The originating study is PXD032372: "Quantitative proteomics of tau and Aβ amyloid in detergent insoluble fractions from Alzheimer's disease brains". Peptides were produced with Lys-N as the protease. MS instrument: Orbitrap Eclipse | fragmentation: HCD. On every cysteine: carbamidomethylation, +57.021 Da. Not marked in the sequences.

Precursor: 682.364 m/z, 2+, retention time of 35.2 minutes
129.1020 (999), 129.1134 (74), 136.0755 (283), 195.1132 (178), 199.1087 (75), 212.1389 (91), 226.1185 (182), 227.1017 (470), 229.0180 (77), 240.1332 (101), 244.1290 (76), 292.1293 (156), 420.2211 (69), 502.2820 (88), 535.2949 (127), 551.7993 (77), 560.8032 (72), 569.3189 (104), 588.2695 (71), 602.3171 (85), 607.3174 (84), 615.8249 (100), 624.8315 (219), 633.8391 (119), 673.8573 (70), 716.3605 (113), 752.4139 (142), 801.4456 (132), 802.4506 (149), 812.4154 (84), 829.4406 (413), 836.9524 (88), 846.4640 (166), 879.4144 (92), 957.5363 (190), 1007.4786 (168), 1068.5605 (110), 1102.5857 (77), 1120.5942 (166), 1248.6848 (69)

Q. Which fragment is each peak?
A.
| m/z | ion |
|---|---|
| 244.1290 | y2 +QP |
| 602.3171 | b6 |
| 716.3605 | b7 +N |
| 829.4406 | b8 +I |
| 957.5363 | b9 +K |
| 1120.5942 | b10 +Y |
| 560.8032 | b10^2 |
| 624.8315 | b11^2 +Q |
| 226.1185 | y2-H2O |
| 227.1017 | y2-NH3 |
| 812.4154 | b8-NH3 |
| 1102.5857 | b10-H2O |
| 551.7993 | b10-H2O^2 |
| 615.8249 | b11-H2O^2 |
| 801.4456 | a8 |
| 673.8573 | parent-NH3^2 |
| 292.1293 | int(YQ) |
| 420.2211 | int(KYQ) |
| 136.0755 | imm. Y |

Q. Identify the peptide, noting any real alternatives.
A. KIGSTDNIKYQP, near certain

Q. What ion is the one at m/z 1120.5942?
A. mz=1120.5942; ion=b10; description=the first 10 residues (KIGSTDNIKY), charge 1+